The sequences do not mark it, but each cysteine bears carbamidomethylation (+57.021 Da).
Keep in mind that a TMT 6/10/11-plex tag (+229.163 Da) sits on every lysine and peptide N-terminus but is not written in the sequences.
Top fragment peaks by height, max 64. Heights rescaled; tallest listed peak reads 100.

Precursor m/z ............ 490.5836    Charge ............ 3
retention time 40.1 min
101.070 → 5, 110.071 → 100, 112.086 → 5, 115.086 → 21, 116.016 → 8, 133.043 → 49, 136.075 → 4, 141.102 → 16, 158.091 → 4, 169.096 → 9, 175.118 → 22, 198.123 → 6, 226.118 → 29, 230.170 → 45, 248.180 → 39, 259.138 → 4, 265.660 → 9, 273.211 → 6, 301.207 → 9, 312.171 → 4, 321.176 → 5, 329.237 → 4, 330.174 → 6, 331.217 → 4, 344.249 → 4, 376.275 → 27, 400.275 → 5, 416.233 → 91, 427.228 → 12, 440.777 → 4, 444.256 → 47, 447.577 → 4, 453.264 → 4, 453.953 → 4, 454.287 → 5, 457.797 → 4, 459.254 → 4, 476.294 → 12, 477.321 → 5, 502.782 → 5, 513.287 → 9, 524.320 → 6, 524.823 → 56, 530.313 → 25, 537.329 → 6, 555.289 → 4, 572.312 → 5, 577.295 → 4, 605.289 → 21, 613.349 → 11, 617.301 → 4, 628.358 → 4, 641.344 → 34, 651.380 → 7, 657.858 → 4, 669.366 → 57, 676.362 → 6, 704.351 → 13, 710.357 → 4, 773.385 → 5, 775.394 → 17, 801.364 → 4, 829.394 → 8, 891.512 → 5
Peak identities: 175.118 y1, 444.256 y4, 572.312 y5, 669.366 y6, 829.394 y7, 301.207 b1, 416.233 b2, 513.287 b3, 641.344 b4, 158.091 y1-17, 259.138 y2-17, 330.174 y3-17, 427.228 y4-17, 555.289 y5-17, 273.211 a1, 613.349 a4, 101.070 imm(Q), 112.086 imm(R-17), 133.043 imm(C(cam)), 230.170 cleaved tag
Top candidate: ADPQCPQPATR
Confidence: 0.99
Molecular formula: C58[13C]4H101N18[15N]O20S
Theoretical neutral mass: 1468.7296 Da
Mass error: -0.4 ppm
Bond coverage: 8 of 10
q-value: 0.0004
Precursor neutral mass: 1468.729 Da

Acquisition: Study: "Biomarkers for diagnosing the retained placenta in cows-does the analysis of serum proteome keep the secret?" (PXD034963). Organism of origin: Bos taurus. Conditions of this sample: material: serum; time: 12-24 h after calving; mixed groups: retained placenta and physiologic puerperium samples plus pooled internal standard. The protease here was trypsin. Measurements were performed with Q Exactive as the instrument.